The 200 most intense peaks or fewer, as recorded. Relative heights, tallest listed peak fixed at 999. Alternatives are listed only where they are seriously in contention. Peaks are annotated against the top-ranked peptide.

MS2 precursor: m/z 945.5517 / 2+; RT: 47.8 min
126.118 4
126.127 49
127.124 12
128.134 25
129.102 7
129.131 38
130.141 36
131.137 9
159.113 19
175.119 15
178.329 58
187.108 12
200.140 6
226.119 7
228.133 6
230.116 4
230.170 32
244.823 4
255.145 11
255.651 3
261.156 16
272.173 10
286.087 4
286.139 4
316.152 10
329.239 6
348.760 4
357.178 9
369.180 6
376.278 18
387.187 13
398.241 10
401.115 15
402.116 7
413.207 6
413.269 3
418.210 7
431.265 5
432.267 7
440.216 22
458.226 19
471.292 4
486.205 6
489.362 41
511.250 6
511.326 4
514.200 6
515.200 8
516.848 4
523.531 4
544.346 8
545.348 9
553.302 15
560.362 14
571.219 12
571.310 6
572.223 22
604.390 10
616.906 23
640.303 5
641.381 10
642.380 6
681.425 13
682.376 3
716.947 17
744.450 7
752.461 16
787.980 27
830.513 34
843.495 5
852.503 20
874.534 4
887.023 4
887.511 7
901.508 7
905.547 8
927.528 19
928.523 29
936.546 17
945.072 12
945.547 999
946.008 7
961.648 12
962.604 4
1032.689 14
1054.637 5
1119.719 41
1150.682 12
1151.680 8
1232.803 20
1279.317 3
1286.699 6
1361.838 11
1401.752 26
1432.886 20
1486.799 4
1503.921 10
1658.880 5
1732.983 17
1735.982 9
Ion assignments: y1 at 376.278, y2 at 489.362, y3 at 604.390, y4 at 961.648, y5 at 1032.689, y6 at 1119.719, y7 at 1232.803, y7++ at 616.906, y8 at 1361.838, y8++ at 681.425, y9 at 1432.886, y9++ at 716.947, y10 at 1503.921, y10++ at 752.461, y11++ at 787.980, y12++ at 852.503, b2 at 187.108, b3 at 316.152, b4 at 387.187, b5 at 458.226, b12 at 1401.752, y12-H2O++ at 843.495, b4-H2O at 369.180, b5-H2O at 440.216, b6-H2O at 511.250, b7-H2O at 640.303, a2 at 159.113, precursor-H2O++ at 936.546, cleaved tag at 230.170, reporter ion at 126.118, reporter ion at 126.127, reporter ion at 127.124, reporter ion at 128.134, reporter ion at 129.131, reporter ion at 130.141, reporter ion at 131.137
Peptide matches: {"SVEAAAELSAK(+229.16)DLK(+229.16)": "near certain"}
Mods: a TMT 6/10/11-plex tag on K11 and a TMT 6/10/11-plex tag on K14
Formula: C77[13C]8H146N18[15N]2O27
Explained intensity: 30%
Bond coverage: 12 of 13
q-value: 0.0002
Source protein: Parathymosin (PTMS, P20962)
Organism: Homo sapiens
Stretches of unproven order: S1-V2

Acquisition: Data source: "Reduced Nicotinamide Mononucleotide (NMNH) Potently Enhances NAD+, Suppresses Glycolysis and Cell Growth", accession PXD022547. The sample was obtained from Homo sapiens. Sample conditions: material: cultured cells. The peptides come from proteins digested with trypsin. Instrument: Orbitrap Fusion Lumos (fragmentation by HCD).